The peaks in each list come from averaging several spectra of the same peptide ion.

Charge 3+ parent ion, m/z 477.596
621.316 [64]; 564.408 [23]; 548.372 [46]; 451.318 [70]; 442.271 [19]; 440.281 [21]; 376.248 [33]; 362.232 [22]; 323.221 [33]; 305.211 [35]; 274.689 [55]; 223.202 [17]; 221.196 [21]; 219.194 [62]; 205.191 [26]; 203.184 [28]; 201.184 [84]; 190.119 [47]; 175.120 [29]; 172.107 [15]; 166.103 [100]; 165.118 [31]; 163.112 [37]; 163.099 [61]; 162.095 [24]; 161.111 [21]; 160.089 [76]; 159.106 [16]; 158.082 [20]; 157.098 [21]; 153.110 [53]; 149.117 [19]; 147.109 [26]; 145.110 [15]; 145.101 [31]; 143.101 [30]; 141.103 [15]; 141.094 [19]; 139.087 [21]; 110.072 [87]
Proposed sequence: [iTRAQ8plex]-GGSDFDPK[iTRAQ8plex]
Est. probability: 99%
Modifications: an iTRAQ 8-plex tag on the N-terminus and an iTRAQ 8-plex tag on K8 | Share of listed intensity explained: 20% | Backbone bonds with an ion: 4 of 7 | Protein: NADP-specific glutamate dehydrogenase (gdhA, P00370) | Position in protein: 129-136 | Organism: Escherichia coli | Stretches of unproven order: G2-D4, F5-D6
Ion assignments:
ion	m/z
y1	451.32
b4	621.32
y2 2+	274.69
y2	548.37
whole tag	305.21
b1	362.23

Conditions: The biological material was derived from Escherichia coli. The experiment used HCD for fragmentation.